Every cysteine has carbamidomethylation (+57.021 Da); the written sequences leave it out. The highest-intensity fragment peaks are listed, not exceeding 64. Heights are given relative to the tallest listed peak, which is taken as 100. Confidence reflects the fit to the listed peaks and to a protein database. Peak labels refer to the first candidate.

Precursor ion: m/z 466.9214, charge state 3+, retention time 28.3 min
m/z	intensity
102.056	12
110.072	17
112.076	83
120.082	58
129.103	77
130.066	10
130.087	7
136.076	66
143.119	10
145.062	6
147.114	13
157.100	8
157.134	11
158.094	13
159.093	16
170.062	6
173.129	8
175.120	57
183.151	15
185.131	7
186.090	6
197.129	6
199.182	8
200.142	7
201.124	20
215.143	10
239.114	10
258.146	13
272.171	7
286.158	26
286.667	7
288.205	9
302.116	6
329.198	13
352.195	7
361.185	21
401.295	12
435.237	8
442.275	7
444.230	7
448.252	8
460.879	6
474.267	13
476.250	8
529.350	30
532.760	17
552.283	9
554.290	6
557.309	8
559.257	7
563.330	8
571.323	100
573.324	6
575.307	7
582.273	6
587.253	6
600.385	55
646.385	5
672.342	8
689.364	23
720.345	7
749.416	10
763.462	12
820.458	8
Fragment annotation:
102.056,immonium E
158.094,y1-NH3
159.093,immonium W
175.120,y1
258.146,b2
286.158,y5++
361.185,y3
444.230,b3
474.267,y4
554.290,y5-NH3
559.257,b4
571.323,y5
672.342,b5
Peptide candidates:
1. KEWDLK[Formyl]PIADR (prob. 90%)
Monoisotopic mass: 1397.7303 Da; Precursor error: +8.6 ppm; Intensity explained: 28%; Backbone bonds with an ion: 8 of 10; Source protein: Delta-1-pyrroline-5-carboxylate dehydrogenase, mitochondrial (ALDH4A1, P30038); Residues: 114-124; Species: Homo sapiens; Observed mass: 1397.742 Da; Residues the ladder does not order: K1-E2, A9-D10

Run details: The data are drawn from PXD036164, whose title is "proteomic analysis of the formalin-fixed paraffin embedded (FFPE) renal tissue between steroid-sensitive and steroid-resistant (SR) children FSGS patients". The specimen is from Homo sapiens. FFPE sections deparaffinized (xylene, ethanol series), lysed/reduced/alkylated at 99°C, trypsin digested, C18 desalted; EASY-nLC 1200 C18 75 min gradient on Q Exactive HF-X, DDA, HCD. Sample conditions: material: kidney biopsy, formalin-fixed paraffin-embedded; clinical group: focal segmental glomerulosclerosis (children). The digesting enzyme was trypsin. The technique used to fragment the peptides was HCD.